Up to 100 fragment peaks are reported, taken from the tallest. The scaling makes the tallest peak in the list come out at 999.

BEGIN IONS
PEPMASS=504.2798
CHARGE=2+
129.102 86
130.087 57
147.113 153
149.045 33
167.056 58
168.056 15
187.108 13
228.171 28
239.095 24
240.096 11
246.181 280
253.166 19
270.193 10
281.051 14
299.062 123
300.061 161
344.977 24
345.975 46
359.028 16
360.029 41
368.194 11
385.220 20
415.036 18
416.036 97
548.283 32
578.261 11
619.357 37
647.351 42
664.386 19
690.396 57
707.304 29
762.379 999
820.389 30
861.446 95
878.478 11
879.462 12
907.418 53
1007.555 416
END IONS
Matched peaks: 147.113 is y1+ +K, 246.181 is y2+ +V, 270.193 is b2+ +IR, 385.220 is b3+ +D, 548.283 is b4+ +Y, 647.351 is b5+ +V, 762.379 is b6+ +D, 861.446 is b7+ +V, 129.102 is y1-H2O+, 130.087 is y1-NH3+, 228.171 is y2-H2O+, 253.166 is b2-NH3+, 368.194 is b3-NH3+, 619.357 is a5+, 1007.555 is precursor+
Putative peptide: IRDYVDVK
Confidence: firm
Elemental formula: C45H74N12O14 | Theoretical neutral mass: 1006.5447 Da | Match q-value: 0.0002 | Organism: Trichoplusia ni

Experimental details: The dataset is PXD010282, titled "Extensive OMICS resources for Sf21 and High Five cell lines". Species listed for the study: Spodoptera frugiperda and Trichoplusia ni. Sample conditions: strain: High Five; material: cells; extract: tryptic peptides, high pH reversed-phase prefractionated; method: MaxQuant Andromeda peak list, HCD FTMS. Proteolysis was carried out with trypsin. Fragments with a clear isotope pattern were recalculated as singly charged ions.